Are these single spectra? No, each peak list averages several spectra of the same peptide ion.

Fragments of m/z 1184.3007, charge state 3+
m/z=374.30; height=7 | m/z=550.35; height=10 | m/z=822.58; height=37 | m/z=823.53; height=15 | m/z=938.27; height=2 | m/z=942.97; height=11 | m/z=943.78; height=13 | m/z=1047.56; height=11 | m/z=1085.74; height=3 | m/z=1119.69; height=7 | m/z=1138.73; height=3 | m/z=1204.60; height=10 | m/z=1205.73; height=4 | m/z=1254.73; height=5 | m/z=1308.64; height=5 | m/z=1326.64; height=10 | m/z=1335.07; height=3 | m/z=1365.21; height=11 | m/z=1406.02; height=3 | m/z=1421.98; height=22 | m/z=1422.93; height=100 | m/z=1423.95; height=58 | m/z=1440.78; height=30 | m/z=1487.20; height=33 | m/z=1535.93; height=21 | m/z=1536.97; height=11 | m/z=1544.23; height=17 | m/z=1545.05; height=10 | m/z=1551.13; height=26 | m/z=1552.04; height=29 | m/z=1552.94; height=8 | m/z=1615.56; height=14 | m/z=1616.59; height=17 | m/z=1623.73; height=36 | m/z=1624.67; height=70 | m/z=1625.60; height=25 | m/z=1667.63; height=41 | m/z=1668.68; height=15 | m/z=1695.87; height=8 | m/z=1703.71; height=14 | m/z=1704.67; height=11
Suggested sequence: (itraq8)-C(cam)IPFPQMFDSC(cam)NTLLPAEELK(itraq8)K(itraq8)
Confidence in the match: probable
Alternatives: none found
Modifications: an iTRAQ 8-plex tag on the N-terminus, carbamidomethylation on C1, carbamidomethylation on C11, an iTRAQ 8-plex tag on K21 and an iTRAQ 8-plex tag on K22; Monoisotopic mass: 3549.8802 Da; Matched intensity: 53%; Bonds covered: 10 of 21; Protein match: Thiosulfate/3-mercaptopyruvate sulfurtransferase 1, mitochondrial (STR1, O64530); Location: 295-316; Organism: Arabidopsis thaliana; Residues the ladder does not order: P3-F4, P5-Q6, M7-D9, S10-L14, P16-A17, E18-L20
Ions assigned:
550.35  a2
822.58  b4
823.53  b4 M+1
942.97  b13-H2O++
1047.56  b6
1204.60  b18-H2O++
1254.73  y5
1308.64  b8-NH3
1335.07  b20++
1365.21  y18++
1406.02  y7-NH3
1422.93  y7
1423.95  y7 M+1
1440.78  b9
1487.20  y20++
1535.93  y8
1536.97  y8 M+1
1544.23  y21++
1551.13  b21++

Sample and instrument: This sample is of Arabidopsis thaliana origin. The fragments were produced by CID. Low-resolution MS/MS; allow 0.5 m/z on fragment masses.